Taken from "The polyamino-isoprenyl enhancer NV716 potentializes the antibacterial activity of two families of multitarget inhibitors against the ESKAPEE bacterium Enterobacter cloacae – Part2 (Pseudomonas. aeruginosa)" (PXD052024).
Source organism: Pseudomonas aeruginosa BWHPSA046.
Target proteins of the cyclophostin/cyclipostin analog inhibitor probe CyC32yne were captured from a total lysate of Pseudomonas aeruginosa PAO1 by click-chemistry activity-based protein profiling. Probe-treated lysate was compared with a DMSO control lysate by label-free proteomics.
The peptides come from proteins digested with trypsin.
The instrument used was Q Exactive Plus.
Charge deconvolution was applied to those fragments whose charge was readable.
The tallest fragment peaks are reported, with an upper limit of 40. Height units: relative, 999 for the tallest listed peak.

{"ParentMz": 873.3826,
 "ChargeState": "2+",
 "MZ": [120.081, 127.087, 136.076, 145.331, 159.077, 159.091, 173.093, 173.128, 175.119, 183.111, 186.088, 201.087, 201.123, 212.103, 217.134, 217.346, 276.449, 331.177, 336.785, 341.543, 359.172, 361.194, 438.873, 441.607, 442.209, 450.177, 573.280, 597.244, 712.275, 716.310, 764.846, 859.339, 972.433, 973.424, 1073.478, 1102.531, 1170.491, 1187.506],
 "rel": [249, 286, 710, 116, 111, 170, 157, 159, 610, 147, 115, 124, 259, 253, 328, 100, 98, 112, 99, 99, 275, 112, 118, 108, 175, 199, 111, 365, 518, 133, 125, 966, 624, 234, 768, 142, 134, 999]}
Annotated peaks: y1 +R at 175.119, y3 +C[Carbamidomethyl]D at 450.177, y4 +F at 597.244, y5 +D at 712.275, y6 +F at 859.339, y7 +L at 972.433, y8 +T at 1073.478, y9 +N at 1187.506, y11^2 +PF at 716.310, b2 +AE at 201.087, y9-NH3 at 1170.491, a2 at 173.093, GGP internal at 212.103, PFN internal at 359.172, immonium F at 120.081
Putative peptide: AEGGPFNTLFDFC[Carbamidomethyl]DR
Conf.: 99%
Not ruled out: -
Modified residues: carbamidomethylation on C13; Calculated mass: 1744.7515 Da; Precursor error: -0.5 ppm; Matched intensity: 61%; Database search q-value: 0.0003; From protein: DNA polymerase III subunit alpha (dnaE, Q9HXZ1); Residues: 855-869; Precursor neutral mass: 1744.751 Da; Order not shown by the fragments: A1-E2, P5-F6, C13-D14